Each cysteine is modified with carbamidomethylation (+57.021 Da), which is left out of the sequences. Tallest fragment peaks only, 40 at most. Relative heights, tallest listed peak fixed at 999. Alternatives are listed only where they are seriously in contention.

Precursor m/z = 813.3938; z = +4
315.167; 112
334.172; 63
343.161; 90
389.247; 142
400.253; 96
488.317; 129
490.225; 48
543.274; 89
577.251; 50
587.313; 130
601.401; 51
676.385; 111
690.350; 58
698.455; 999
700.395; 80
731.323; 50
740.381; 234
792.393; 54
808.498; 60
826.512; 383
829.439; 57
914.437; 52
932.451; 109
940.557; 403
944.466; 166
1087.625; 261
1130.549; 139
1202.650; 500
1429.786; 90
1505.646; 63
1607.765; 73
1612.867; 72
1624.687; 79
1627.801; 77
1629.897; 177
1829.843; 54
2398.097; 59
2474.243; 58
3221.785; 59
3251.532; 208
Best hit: none found
Observed mass: 3249.546 Da

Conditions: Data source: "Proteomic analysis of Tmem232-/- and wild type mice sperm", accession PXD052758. Origin (species): Mus musculus. Sample details: material: sperm from caudal epididymis; time: 8 weeks old; multiplexed genotypes: Tmem232 knockout and wild type. Enzymatic digestion was performed using trypsin. Acquisition was done on timsTOF Pro. The software merged each recognised isotope cluster into one peak at charge 1.